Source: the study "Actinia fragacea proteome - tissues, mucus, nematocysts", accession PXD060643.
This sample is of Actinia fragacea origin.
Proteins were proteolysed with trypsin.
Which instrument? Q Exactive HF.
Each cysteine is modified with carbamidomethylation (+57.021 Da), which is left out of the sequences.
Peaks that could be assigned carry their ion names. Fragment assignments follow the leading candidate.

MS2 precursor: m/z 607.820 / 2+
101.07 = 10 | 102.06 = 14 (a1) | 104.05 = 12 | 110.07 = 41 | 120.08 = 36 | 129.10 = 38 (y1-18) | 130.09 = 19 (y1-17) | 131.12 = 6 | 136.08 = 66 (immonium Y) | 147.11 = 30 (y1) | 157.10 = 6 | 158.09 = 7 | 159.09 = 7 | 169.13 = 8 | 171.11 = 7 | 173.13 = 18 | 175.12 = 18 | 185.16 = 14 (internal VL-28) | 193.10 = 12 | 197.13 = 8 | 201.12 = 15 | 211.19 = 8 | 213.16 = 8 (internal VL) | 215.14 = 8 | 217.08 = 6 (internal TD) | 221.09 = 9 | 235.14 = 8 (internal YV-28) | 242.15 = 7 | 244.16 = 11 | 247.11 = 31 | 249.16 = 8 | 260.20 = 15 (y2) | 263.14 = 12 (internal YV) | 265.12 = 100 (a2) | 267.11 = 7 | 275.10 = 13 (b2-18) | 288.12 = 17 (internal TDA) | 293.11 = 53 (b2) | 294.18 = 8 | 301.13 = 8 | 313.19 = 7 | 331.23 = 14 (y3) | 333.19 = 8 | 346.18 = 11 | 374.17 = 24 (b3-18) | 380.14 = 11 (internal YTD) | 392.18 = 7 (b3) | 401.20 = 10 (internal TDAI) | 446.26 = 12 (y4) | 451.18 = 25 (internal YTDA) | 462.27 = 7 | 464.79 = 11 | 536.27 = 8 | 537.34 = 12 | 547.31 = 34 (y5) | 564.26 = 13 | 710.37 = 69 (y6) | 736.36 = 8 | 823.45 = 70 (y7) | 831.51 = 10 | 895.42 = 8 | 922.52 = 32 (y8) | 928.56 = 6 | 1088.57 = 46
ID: EYVLYTDAIK (prob. 0.99)
Mods: none; Theoretical neutral mass: 1213.6231 Da; Explained intensity: 60%; Bond coverage: 8 of 9; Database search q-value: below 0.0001; Source protein: Sorting nexin-30-like (LOC116300180, A0A6P8IBU1); Residues: 314-323; Observed mass: 1213.625 Da; Order taken from the database: E1-Y2